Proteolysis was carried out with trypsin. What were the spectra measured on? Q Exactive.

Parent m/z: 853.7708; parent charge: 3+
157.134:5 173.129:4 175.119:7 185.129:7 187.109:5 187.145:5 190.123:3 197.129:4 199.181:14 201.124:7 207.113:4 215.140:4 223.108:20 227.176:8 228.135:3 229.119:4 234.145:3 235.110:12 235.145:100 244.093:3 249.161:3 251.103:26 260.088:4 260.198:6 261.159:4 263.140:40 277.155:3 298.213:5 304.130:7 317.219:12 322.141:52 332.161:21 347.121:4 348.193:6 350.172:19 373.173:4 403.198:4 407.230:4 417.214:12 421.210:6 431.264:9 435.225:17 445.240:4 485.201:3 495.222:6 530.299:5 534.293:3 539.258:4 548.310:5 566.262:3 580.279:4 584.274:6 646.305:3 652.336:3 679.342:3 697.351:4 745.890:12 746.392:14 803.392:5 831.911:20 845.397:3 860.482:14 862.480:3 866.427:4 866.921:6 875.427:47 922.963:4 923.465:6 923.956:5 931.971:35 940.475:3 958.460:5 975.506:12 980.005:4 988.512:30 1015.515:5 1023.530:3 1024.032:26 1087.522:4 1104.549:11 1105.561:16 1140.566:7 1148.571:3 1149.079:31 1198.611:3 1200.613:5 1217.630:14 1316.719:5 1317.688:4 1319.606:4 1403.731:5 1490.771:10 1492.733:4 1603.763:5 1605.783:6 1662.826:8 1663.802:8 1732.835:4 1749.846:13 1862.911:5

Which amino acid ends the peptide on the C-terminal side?
K, that is, lysine.

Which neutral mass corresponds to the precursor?
With 1.00728 as the proton mass, (m/z − 1.00728) × 3 = 2558.291 Da.

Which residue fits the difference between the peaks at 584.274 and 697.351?
Between the peaks lies a gap of 113.077, matching leucine or isoleucine (L/I), for which the residue mass is 113.084.

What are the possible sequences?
{"YVSYALLSGDSSVLEDRC[+57.0215]LNGLK": 0.99}

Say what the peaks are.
{"157.13": "int AL-CO", "173.13": "int LS-CO", "185.13": "int AL", "187.11": "int VS", "199.18": "int LL-CO", "201.12": "int LS", "207.11": "int YA-CO", "223.11": "int SY-CO", "227.18": "int LL", "228.14": "int LN", "235.11": "int YA", "235.15": "a2", "251.10": "int SY", "260.09": "int SGD", "260.20": "y2", "263.14": "b2", "298.21": "int ALL", "304.13": "int SYA-H2O", "317.22": "y3", "322.14": "int SYA", "332.16": "b3-H2O", "347.12": "int SGDS", "348.19": "int YAL", "350.17": "b3", "373.17": "int LSGD", "421.21": "int VSYA", "431.26": "y4", "435.23": "int SYAL", "495.22": "b4-H2O", "566.26": "b5-H2O", "584.27": "b5", "679.34": "b6-H2O", "697.35": "b6", "745.89": "y13++", "746.39": "y13++ iso1", "803.39": "y14++", "831.91": "y15++", "860.48": "y7", "866.43": "y16-H2O++", "866.92": "y16-NH3++", "875.43": "y16++", "922.96": "y17-H2O++", "923.47": "y17-NH3++", "931.97": "y17++", "975.51": "y8", "980.01": "y18-NH3++", "988.51": "y18++", "1015.52": "y19-NH3++", "1024.03": "y19++", "1087.52": "y9-NH3", "1104.55": "y9", "1105.56": "y20++", "1140.57": "y21-NH3++", "1149.08": "y21++", "1198.61": "y22++", "1200.61": "y10-NH3", "1217.63": "y10", "1403.73": "y12", "1490.77": "y13", "1605.78": "y14", "1662.83": "y15", "1732.84": "y16-NH3", "1749.85": "y16"}